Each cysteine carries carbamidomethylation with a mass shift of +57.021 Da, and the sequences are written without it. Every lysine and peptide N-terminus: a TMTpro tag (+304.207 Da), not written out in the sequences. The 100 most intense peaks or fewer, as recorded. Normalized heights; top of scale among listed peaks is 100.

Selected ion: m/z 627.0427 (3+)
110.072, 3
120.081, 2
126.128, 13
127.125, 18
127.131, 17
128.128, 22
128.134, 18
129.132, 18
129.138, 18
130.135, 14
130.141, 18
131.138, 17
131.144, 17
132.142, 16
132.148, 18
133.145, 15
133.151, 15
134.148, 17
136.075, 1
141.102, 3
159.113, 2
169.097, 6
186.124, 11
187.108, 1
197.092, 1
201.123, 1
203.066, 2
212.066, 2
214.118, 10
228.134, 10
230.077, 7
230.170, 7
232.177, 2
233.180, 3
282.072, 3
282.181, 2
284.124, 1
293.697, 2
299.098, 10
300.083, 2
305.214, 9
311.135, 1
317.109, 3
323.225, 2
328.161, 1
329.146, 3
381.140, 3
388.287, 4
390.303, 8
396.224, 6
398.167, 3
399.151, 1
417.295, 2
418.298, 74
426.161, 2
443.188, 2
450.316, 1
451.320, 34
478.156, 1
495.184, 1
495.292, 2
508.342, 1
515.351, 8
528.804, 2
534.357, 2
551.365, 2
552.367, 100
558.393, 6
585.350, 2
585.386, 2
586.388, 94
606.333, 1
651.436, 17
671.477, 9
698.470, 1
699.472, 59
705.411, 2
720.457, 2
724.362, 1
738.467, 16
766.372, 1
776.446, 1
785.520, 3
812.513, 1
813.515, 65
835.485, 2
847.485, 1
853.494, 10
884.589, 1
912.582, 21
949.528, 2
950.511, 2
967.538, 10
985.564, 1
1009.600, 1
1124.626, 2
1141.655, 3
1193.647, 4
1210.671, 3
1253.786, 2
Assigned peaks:
ion	m/z
y1 +K	451.32
y2 +T	552.37
y3 +V	651.44
y4 +S	738.47
y5 +D	853.49
y6 +N	967.54
b1 +L	418.30
b2 +P	515.35
b3 +A	586.39
b4 +I	699.47
b5 +N	813.52
b6 +V	912.58
b8 +ND	1141.66
y2-H2O	534.36
y4-H2O	720.46
y5-H2O	835.49
y6-H2O	949.53
y6-NH3	950.51
b7-NH3	1009.60
b8-NH3	1124.63
b9-H2O	1210.67
a1	390.30
a3	558.39
a4	671.48
a5	785.52
a6	884.59
int PA-CO	141.10
int SV-CO	159.11
int PA	169.10
int NV-CO	186.12
int SV	187.11
int VT	201.12
int DS	203.07
int NV	214.12
int IN	228.13
int ND	230.08
int PAI	282.18
int NDS-H2O	299.10
int NDS	317.11
int NVN	328.16
int VND	329.15
int PAIN	396.22
int NVND	443.19
int PAINV	495.29
whole tag	305.21
reporter ion	126.13
reporter ion	127.13
reporter ion	127.13
reporter ion	128.13
reporter ion	128.13
reporter ion	129.13
reporter ion	129.14
reporter ion	130.14
reporter ion	130.14
reporter ion	131.14
reporter ion	131.14
reporter ion	132.14
reporter ion	132.15
reporter ion	133.15
reporter ion	133.15
reporter ion	134.15
Possible peptides: {"LPAINVNDSVTK": "confident, 99%"}
Modified residues: only the fixed ones | Molecular formula: C71[13C]14H145N17[15N]4O25 | Monoisotopic mass: 1878.1072 Da | Error: -0.5 ppm | Explained intensity: 92% | Bonds covered: 11 of 11 | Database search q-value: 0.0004 | Protein's organism: Python bivittatus | Measured neutral mass: 1878.106 Da | Residues whose order the peaks leave open: none

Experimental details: The sample material stems from Python bivittatus. Digestion: trypsin. MS/MS acquired on Q Exactive HF-X. The peak lists were processed by MaxQuant, which moves fragments of known charge to their 1+ m/z.